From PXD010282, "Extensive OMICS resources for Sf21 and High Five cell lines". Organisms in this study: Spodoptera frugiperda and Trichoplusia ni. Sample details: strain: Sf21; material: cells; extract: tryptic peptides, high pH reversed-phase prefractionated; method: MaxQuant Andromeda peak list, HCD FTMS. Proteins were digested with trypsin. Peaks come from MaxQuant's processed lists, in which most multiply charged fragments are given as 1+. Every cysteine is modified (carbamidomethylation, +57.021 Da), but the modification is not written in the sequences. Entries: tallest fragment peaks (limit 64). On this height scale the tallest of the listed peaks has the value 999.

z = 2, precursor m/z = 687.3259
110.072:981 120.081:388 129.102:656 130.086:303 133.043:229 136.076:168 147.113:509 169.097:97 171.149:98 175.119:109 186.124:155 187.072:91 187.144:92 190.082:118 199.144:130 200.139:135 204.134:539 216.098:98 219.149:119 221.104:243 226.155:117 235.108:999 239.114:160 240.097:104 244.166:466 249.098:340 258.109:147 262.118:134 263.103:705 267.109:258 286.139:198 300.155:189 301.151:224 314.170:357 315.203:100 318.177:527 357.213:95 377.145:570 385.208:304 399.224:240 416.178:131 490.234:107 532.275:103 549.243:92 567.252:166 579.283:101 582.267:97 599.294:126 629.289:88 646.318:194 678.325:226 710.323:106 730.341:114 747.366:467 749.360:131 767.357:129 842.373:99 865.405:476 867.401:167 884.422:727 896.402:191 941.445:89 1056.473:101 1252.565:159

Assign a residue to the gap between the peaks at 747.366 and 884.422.
The spacing of 137.056 matches histidine (H), whose residue mass is 137.059.

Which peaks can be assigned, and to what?
H immonium at 110.07 | F immonium at 120.08 | y1-H2O at 129.10 | y1-NH3 at 130.09 | y1 at 147.11 | y2-H2O at 186.12 | y2 at 204.13 | internal TN at 216.10 | internal HT-H2O at 221.10 | a2 at 235.11 | internal HT at 239.11 | internal FN at 262.12 | b2 at 263.10 | y3-NH3 at 301.15 | y3 at 318.18 | b3 at 377.15 | y4-NH3 at 416.18 | b4 at 490.23 | y5 at 532.28 | y6-NH3 at 629.29 | y6 at 646.32 | precursor-H2O++ at 678.33 | b6-H2O at 710.32 | y7-NH3 at 730.34 | y7 at 747.37 | b7 at 842.37 | y8-NH3 at 867.40 | y8 at 884.42 | b8 at 941.45 | b9 at 1056.47

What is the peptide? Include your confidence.
DFNLHTNVDNGK - almost certain, 99%

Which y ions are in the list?
y1, y2, y3, y5, y6, y7 and y8.

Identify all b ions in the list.
b2, b3, b4, b7, b8 and b9.

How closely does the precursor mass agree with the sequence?
Error +0.1 ppm vs. calculated m/z 687.3258.